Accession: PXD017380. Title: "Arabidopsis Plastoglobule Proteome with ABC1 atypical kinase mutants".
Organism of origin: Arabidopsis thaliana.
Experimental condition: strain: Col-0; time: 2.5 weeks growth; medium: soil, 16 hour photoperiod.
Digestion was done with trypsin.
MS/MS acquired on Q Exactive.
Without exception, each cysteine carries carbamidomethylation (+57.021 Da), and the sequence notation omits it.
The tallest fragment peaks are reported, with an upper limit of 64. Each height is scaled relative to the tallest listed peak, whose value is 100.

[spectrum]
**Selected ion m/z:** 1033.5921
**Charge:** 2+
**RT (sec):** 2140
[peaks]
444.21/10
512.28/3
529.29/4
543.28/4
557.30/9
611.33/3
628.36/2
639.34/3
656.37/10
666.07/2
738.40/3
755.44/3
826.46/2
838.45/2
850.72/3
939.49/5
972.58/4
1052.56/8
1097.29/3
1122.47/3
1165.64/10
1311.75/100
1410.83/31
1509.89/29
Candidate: LESNIVVPEIKEDQVLIK
Estimated confidence: good
PTMs: none; Molecular formula: C93H160N22O30; Monoisotopic mass: 2065.1671 Da; Error: +1.2 ppm; Intensity explained: 81%; Bonds covered: 5 of 17; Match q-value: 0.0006; Source protein: NADPH-dependent alkenal/one oxidoreductase, chloroplastic (AOR, Q9ZUC1); Stretches of unproven order: L1-N4, P8-I10, K11-K18
Annotation: 972.58 -> y8; 1311.75 -> y11; 1410.83 -> y12; 1509.89 -> y13; 444.21 -> b4; 557.30 -> b5; 656.37 -> b6; 755.44 -> b7; 826.46 -> y7-H2O; 639.34 -> b6-NH3; 738.40 -> b7-NH3; 838.45 -> b15-H2O++